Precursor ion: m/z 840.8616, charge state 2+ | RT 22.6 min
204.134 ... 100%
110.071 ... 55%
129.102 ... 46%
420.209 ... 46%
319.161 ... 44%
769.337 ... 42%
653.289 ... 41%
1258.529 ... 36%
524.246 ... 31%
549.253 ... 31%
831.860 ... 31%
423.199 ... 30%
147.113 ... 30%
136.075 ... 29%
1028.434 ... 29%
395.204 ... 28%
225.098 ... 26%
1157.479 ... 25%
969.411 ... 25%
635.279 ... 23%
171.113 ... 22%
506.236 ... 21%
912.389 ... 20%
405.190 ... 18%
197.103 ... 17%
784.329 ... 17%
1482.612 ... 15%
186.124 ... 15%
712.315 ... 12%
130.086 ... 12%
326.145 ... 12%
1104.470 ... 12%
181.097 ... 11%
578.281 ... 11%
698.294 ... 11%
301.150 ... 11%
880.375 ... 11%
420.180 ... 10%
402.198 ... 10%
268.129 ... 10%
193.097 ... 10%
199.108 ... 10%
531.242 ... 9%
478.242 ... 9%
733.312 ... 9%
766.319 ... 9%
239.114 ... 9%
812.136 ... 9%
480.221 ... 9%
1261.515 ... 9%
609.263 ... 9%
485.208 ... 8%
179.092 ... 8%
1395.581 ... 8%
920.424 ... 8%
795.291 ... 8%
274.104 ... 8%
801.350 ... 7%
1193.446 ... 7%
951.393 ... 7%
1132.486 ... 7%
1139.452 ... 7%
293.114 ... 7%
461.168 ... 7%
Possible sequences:
1. (+26.02)-ATSHTEMQGYETDGK - 85%
Mods: an acetaldehyde adduct on the N-terminus
Precursor error: -0.6 ppm
Cleavages seen: 13 of 14
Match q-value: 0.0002
From protein: PorT family protein (CTI18_05610, A0A2G8IBC9)
Protein's organism: Prevotella intermedia
Measured neutral mass: 1679.709 Da
Order not fixed by the main ion series: A1-T2
Ion assignments:
204.134 ... 100% (y2)
110.071 ... 55% (imm H)
129.102 ... 46% (y1-H2O)
420.209 ... 46% (y4)
319.161 ... 44% (y3)
769.337 ... 42% (y7)
653.289 ... 41% (b6)
1258.529 ... 36% (y11)
524.246 ... 31% (b5)
549.253 ... 31% (y5)
831.860 ... 31% (precursor-H2O++)
423.199 ... 30% (b4)
147.113 ... 30% (y1)
136.075 ... 29% (imm Y)
1028.434 ... 29% (y9)
395.204 ... 28% (a4)
225.098 ... 26% (internal-SH)
1157.479 ... 25% (y10)
969.411 ... 25% (b9)
635.279 ... 23% (b6-H2O)
171.113 ... 22% (a2)
506.236 ... 21% (b5-H2O)
912.389 ... 20% (b8)
405.190 ... 18% (b4-H2O)
197.103 ... 17% (internal-SH-CO)
784.329 ... 17% (b7)
1482.612 ... 15% (y13)
186.124 ... 15% (y2-H2O)
712.315 ... 12% (y6)
130.086 ... 12% (y1-NH3)
326.145 ... 12% (internal-TSH)
1104.470 ... 12% (?)
181.097 ... 11% (b2-H2O)
578.281 ... 11% (?)
698.294 ... 11% (y12++)
301.150 ... 11% (y3-H2O)
880.375 ... 11% (y8-NH3)
420.180 ... 10% (?)
402.198 ... 10% (y4-H2O)
268.129 ... 10% (b3-H2O)
193.097 ... 10% (?)
199.108 ... 10% (b2)
531.242 ... 9% (y5-H2O)
478.242 ... 9% (?)
733.312 ... 9% (?)
766.319 ... 9% (b7-H2O)
239.114 ... 9% (internal-HT)
812.136 ... 9% (?)
480.221 ... 9% (?)
1261.515 ... 9% (b11)
609.263 ... 9% (?)
485.208 ... 8% (b9++)
179.092 ... 8% (?)
1395.581 ... 8% (y12)
920.424 ... 8% (?)
795.291 ... 8% (?)
274.104 ... 8% (internal-TDG)
801.350 ... 7% (?)
1193.446 ... 7% (?)
951.393 ... 7% (b9-H2O)
1132.486 ... 7% (?)
1139.452 ... 7% (?)
293.114 ... 7% (internal-YE)
461.168 ... 7% (?)

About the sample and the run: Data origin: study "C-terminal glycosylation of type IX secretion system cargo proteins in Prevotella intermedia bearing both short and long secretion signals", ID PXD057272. Sampled organism(s): Prevotella intermedia ATCC 25611 = DSM 20706. Experimental condition: strain: ATCC 25611; medium: brain-heart infusion and tryptic soy broth with hemin, vitamin K and cysteine; time: 24 h growth. Digested with trypsin. Instrument = Orbitrap Fusion Lumos.